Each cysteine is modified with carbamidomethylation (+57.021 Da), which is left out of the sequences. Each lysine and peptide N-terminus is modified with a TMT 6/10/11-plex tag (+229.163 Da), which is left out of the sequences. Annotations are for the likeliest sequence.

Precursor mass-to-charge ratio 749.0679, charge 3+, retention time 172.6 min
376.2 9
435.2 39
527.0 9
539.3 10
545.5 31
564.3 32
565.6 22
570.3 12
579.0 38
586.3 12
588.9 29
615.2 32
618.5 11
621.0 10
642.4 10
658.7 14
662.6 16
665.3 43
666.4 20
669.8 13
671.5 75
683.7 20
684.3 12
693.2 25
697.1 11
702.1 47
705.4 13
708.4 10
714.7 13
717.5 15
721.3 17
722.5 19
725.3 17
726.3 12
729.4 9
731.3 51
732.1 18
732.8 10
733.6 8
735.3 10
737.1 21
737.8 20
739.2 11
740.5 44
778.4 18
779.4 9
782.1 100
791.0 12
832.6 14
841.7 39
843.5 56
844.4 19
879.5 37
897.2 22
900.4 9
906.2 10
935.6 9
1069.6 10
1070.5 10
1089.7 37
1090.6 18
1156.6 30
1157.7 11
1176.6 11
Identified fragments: y3 = 435.2; y9^2 = 545.5; y4 = 564.3; b9^2 = 579.0; y10^2 = 588.9; b4 = 642.4; y5 = 665.3; y5 isotope = 666.4; y12^2 = 702.1; b5 = 729.4; y6 = 778.4; y6 isotope = 779.4; b13-H2O^2 = 782.1; b13^2 = 791.0; b14-H2O^2 = 832.6; b14^2 = 841.7; b6 = 843.5; b6 isotope = 844.4; y7 = 879.5; b15^2 = 906.2; b8 = 1069.6; y9 = 1089.7; y9 isotope = 1090.6; b9 = 1156.6; b9 isotope = 1157.7; y10 = 1176.6
Best hit: AVLESNPESPITITEPYR - confident, 99%
Mass error: -1.0 ppm; Explained intensity: 52%; Bond coverage: 10 of 17; Protein match: Gem-associated protein 5 (Gemin5, D3ZGD0); Taxon: Rattus norvegicus; Order taken from the database: A1-E4, P7-E8, P10-I11, P16-R18

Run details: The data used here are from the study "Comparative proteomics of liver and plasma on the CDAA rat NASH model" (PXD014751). Sample organism: Rattus norvegicus. The sample: strain: Han Wistar (RjHan:WI); time: 12 weeks on diet; diet: CDAA and CSAA animals mixed in one TMT plex. For digestion, trypsin was used. The mass spectrometer used was Orbitrap Fusion Lumos, with CID as the fragmentation method. Low-resolution MS/MS; allow 0.5 m/z on fragment masses.